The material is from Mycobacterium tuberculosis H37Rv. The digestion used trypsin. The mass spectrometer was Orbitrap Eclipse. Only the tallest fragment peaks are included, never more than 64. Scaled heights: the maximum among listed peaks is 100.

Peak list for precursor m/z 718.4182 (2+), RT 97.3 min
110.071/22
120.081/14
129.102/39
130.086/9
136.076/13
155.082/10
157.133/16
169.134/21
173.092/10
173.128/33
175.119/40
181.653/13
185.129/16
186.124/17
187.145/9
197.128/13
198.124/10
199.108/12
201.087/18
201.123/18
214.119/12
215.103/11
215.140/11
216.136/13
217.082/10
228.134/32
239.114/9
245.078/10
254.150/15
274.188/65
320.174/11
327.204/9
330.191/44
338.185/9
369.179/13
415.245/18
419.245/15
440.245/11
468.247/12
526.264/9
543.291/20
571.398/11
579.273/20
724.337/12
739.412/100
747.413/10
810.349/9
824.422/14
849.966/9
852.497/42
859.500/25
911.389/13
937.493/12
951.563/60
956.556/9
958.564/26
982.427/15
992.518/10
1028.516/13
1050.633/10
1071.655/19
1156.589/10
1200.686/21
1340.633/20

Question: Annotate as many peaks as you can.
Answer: 175.119 y1 | 254.150 b3-18 | 274.188 y2 | 327.204 int. INV | 369.179 b4-17 | 468.247 b5-17 | 526.264 y5-17 | 543.291 y5 | 739.412 y7 | 852.497 y8 | 951.563 y9 | 1050.633 y10

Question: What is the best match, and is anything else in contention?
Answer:
1) GTINVVLPVPGDVR - 99%

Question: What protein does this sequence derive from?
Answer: Uncharacterized protein Rv1486c (Rv1486c, P9WLX3), residues 79 to 92.

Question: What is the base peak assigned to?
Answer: Assignment for m/z 739.412: y7, i.e. the last 7 residues (PVPGDVR), charge 1+.

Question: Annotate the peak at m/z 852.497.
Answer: The peak at m/z 852.497 is assigned to y8, which represents the last 8 residues (LPVPGDVR), charge 1+.